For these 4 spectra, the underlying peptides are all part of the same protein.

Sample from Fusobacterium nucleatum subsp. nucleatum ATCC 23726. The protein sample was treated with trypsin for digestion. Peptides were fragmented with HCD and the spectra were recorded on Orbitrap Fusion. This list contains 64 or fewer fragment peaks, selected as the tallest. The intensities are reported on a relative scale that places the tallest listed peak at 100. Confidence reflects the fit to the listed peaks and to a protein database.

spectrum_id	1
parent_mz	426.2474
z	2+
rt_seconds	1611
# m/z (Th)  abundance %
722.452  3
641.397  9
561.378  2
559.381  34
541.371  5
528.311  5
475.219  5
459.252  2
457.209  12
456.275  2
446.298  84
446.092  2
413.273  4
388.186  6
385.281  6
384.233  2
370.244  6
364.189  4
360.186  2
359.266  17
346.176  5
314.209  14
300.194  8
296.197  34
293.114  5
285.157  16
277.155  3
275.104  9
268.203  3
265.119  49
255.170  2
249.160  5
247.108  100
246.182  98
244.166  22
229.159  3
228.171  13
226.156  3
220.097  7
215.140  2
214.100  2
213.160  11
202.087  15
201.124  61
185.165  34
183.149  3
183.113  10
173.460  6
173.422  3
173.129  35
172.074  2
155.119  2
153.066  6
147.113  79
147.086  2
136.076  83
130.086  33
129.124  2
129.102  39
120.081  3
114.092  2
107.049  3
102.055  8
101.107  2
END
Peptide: EYLSIVK (prob. 0.99)
Fragment matches:
101.107 → immonium K
102.055 → a1
129.102 → y1-H2O
130.086 → y1-NH3
136.076 → immonium Y
147.113 → y1
173.129 → LS-CO internal
183.113 → LS-H2O internal
185.165 → IV-CO internal
201.124 → LS internal
213.160 → IV internal
215.140 → y4-NH3^2+
228.171 → y2-H2O
246.182 → y2
249.160 → YL-CO internal
265.119 → a2
275.104 → b2-H2O
277.155 → YL internal
293.114 → b2
296.197 → LSI-H2O internal
300.194 → SIV internal
314.209 → LSI internal
346.176 → YLS-H2O internal
359.266 → y3
364.189 → YLS internal
388.186 → b3-H2O
446.298 → y4
475.219 → b4-H2O
541.371 → y5-H2O
559.381 → y5
722.452 → y6

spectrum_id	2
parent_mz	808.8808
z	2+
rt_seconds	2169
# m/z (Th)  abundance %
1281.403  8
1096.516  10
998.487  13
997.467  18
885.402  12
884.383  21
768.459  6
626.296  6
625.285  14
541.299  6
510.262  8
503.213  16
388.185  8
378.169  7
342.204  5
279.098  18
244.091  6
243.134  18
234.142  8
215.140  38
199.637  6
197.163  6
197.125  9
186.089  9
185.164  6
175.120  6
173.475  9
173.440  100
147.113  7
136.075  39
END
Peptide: ELYDVIMQDFESK (prob. 0.99)
Fragment matches:
136.075 → immonium Y
147.113 → y1
215.140 → a2
234.142 → y2
243.134 → b2
244.091 → QD internal
279.098 → YD internal
378.169 → YDV internal
388.185 → b3-H2O
503.213 → b4-H2O
510.262 → y4
625.285 → y5
884.383 → y7
997.467 → y8
1096.516 → y9

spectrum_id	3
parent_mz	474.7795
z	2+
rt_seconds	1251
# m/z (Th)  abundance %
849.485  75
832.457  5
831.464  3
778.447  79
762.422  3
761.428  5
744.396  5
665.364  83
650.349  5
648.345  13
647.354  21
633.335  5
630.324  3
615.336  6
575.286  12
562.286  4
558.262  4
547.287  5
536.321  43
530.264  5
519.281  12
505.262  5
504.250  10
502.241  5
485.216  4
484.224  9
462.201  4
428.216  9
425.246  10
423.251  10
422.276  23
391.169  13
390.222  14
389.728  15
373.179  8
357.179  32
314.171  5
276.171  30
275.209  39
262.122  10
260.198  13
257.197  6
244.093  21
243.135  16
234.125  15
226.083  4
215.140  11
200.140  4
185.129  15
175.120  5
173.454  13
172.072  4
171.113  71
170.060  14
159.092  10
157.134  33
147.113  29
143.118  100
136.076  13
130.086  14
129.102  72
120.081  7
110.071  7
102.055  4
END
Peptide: VAIENFKK (prob. 0.99)
Fragment matches:
102.055 → immonium E
120.081 → immonium F
129.102 → y1-H2O
130.086 → y1-NH3
143.118 → a2
147.113 → y1
157.134 → AI-CO internal
171.113 → b2
185.129 → AI internal
215.140 → IE-CO internal
226.083 → EN-H2O internal
234.125 → NF-CO internal
243.135 → IE internal
244.093 → EN internal
257.197 → y2-H2O
262.122 → NF internal
275.209 → y2
276.171 → FK internal
314.171 → AIE internal
357.179 → IEN internal
389.728 → y6^2+
422.276 → y3
425.246 → y7^2+
428.216 → AIEN internal
504.250 → IENF internal
536.321 → y4
647.354 → y5-H2O
665.364 → y5
761.428 → y6-NH3
778.447 → y6
832.457 → y7-NH3
849.485 → y7

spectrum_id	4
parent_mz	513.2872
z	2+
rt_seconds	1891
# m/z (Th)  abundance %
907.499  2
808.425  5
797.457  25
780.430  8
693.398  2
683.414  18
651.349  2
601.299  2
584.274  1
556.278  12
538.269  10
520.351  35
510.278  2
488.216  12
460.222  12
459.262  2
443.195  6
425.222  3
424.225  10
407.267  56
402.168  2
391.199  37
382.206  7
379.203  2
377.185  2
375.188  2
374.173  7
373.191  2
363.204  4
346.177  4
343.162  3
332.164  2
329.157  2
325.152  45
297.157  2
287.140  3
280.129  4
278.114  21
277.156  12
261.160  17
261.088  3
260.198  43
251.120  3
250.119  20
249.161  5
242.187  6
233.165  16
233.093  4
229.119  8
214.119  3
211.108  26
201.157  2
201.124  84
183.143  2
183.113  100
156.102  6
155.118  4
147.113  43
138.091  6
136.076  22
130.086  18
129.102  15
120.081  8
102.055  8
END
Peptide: EVNYLFLK (prob. 0.99)
Fragment matches:
102.055 → a1
120.081 → immonium F
129.102 → y1-H2O
130.086 → y1-NH3
136.076 → immonium Y
147.113 → y1
201.124 → a2
211.108 → b2-H2O
214.119 → VN internal
229.119 → b2
233.165 → LF-CO internal
242.187 → y2-H2O
249.161 → YL-CO internal
250.119 → NY-CO internal
260.198 → y2
261.160 → LF internal
277.156 → YL internal
278.114 → NY internal
325.152 → b3-H2O
343.162 → b3
377.185 → VNY internal
391.199 → NYL internal
407.267 → y3
424.225 → YLF internal
488.216 → b4-H2O
520.351 → y4
538.269 → NYLF internal
601.299 → b5-H2O
683.414 → y5
780.430 → y6-NH3
797.457 → y6

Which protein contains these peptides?
Lipoprotein (HMPREF0397_1166, D5RD81).

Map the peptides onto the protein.
EYLSIVK (69-75), ELYDVIMQDFESK (169-181), EVNYLFLK (204-211), VAIENFKK (351-358).

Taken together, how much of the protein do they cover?
Coverage: 36 of 417 residues, 9%.